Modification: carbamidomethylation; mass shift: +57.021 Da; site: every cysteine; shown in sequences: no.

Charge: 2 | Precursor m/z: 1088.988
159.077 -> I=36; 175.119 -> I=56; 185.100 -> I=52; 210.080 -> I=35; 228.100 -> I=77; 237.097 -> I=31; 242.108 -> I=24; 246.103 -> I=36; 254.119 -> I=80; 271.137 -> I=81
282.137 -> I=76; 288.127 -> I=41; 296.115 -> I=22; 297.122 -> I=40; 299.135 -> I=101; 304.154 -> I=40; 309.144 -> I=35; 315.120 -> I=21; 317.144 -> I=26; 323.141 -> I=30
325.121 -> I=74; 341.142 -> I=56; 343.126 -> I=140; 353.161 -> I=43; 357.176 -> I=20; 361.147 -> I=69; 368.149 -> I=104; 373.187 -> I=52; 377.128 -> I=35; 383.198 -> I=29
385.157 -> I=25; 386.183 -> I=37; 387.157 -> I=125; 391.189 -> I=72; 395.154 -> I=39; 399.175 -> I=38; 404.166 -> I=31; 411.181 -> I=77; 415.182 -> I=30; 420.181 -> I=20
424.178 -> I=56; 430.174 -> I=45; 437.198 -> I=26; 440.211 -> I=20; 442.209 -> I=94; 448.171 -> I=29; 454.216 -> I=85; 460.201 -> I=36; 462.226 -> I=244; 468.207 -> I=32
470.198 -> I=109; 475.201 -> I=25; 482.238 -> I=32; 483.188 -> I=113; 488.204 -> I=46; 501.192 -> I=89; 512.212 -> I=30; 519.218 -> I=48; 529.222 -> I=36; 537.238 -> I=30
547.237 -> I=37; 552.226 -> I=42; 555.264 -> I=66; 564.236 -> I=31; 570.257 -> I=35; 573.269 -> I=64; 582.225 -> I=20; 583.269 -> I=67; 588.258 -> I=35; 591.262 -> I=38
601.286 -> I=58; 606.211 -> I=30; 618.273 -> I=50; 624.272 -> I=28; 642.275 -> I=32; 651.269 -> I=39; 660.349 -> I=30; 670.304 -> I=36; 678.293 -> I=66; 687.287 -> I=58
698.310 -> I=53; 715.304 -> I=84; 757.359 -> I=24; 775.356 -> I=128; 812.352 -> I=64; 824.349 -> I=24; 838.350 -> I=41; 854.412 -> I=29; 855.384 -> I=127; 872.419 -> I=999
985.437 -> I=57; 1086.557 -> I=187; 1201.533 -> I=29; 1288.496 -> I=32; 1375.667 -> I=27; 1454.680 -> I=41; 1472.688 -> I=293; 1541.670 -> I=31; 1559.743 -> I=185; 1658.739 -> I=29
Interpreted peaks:
y1 +R 175.119
y2 +E 304.154
y3 +S 391.189
y4 +A 462.226
y5 +E 591.262
y6 +S 678.293
y7 +P 775.356
y8 +P 872.419
y10 +TL 1086.557
y11 +D 1201.533
y11(2+) 601.286
y13 +SS 1375.667
y14 +P 1472.688
y15 +S 1559.743
y16 +V 1658.739
b2 +GT 159.077
b3 +S 246.103
b4 +A 317.144
b5 +S 404.166
b6 +D 519.218
b7 +V 618.273
y3-H2O 373.187
y5-H2O 573.269
y7-H2O 757.359
y8-H2O 854.412
y8-NH3 855.384
y14-H2O 1454.680
y15-H2O 1541.670
b3-H2O 228.100
b4-H2O 299.135
b6-H2O 501.192
b8-H2O 687.287
int PPSE 411.181
int PSSDT 488.204
Proposed peptide: GTSASDVSPSSDTLPPSEASER
Assignment confidence: firm, 99%
Mods: none; Elemental formula: C87H141N25O40; Calculated monoisotopic mass: 2175.9768 Da; Intensity explained: 53%; Source protein: Carbonic anhydrase (VNO77_35485, A0AAN9PZ11); Protein positions: 110-131; Peptide ends: one end was not made by the enzyme; Order taken from the database: G1-T2, T13-L14

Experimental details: Sample organism: Canavalia ensiformis. Sample conditions: run type: fraction series; material: leaf; extract: water extract, benzamidine-sepharose affinity eluate (serine protease enriched); fraction: gel band 11. The enzyme used for digestion was trypsin. The spectra were recorded on Q-Tof micro.